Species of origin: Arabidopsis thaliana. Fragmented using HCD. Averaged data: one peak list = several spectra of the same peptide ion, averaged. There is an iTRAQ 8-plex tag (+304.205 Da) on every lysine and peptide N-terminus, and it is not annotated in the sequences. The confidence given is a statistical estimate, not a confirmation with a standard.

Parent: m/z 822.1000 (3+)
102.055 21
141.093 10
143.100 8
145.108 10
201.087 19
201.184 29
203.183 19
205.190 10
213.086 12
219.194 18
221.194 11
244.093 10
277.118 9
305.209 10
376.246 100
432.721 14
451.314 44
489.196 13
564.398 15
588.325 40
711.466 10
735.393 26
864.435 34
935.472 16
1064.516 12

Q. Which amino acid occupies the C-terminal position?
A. Lysine, K.

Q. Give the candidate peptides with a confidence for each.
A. APDFEAEAVFDQEFIK, probability 99%

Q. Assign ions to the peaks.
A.
376.25 → b1
451.31 → y1
588.33 → b3
864.44 → b5
735.39 → b4
102.06 → imm. E
201.09 → int. EA
935.47 → b6
564.40 → y2
489.20 → int. PDFE
1064.52 → b7
213.09 → int. PD
244.09 → int. DQ
711.47 → y3
305.21 → whole tag
277.12 → int. FE

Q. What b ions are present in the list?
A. b1, b3, b4, b5, b6 and b7.